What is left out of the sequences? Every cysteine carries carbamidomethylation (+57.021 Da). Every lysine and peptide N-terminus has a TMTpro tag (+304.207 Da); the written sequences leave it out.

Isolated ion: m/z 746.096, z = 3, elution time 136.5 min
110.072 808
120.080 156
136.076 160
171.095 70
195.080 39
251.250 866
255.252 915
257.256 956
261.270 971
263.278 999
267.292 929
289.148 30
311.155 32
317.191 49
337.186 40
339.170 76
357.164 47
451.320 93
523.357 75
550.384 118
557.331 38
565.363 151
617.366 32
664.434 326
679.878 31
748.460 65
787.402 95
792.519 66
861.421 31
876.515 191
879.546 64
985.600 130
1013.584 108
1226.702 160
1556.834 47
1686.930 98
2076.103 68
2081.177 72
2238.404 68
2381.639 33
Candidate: FLVPDHVNMSELVK [secure, 99%]
Modified residues: only the fixed ones | Monoisotopic mass: 2235.2583 Da | Share of listed intensity explained: 25% | Bonds covered: 10 of 13 | Order not fixed by the main ion series: F1-L2, P4-D5, V7-N8
Assignments:
y1 451.320
y2 550.384
y4 792.519
y5 879.546
b2 565.363
b3 664.434
b5 876.515
b6 1013.584
b8 1226.702
b11(2+) 787.402
imm(H) 110.072
imm(F) 120.080

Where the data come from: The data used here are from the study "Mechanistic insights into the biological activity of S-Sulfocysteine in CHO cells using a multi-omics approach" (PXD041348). The sample comes from Cricetulus griseus. Sample details: run type: fraction series; strain: CHO-K1 GS; material: cells; extract: tryptic peptides, high pH reversed-phase fraction; fraction: fraction 4. Proteins were proteolysed with trypsin. Acquired on timsTOF Pro.